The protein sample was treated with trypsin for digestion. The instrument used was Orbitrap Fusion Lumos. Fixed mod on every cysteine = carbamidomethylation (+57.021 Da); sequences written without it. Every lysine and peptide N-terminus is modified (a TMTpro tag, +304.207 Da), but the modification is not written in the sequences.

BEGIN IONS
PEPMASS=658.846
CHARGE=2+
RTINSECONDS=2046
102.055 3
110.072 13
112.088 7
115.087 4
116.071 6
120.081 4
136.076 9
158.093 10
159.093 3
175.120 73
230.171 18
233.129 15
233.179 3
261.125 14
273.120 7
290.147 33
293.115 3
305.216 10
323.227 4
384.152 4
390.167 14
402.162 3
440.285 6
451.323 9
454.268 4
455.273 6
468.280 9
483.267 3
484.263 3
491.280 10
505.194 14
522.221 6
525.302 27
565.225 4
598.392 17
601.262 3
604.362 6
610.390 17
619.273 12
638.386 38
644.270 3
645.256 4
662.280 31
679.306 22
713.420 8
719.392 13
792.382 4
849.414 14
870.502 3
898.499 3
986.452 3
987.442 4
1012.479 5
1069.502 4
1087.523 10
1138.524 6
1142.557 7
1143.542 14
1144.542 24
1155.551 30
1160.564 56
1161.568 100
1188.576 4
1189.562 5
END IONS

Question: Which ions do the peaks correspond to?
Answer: y1 +R at 175.12; y2 +D at 290.15; y5 +PYE at 679.31; y7 +GL at 849.41; b1 +Y at 468.28; b2 +G at 525.30; b3 +L at 638.39; b5 +PY at 898.50; y1-NH3 at 158.09; y2-NH3 at 273.12; y3-NH3 at 402.16; y4-NH3 at 565.23; y5-NH3 at 662.28; a1 at 440.29; a3 at 610.39; a5 at 870.50; int PYE at 390.17; int PYED at 505.19; Imm-E at 102.06; Imm-R-NH3 at 112.09; Imm-Y at 136.08; cleaved tag at 305.22

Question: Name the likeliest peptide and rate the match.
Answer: YGLPYEDR (confidence 0.99)

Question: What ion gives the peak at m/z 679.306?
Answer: The m/z 679.306 peak is y5, meaning the last 5 residues (PYEDR), charge 1+.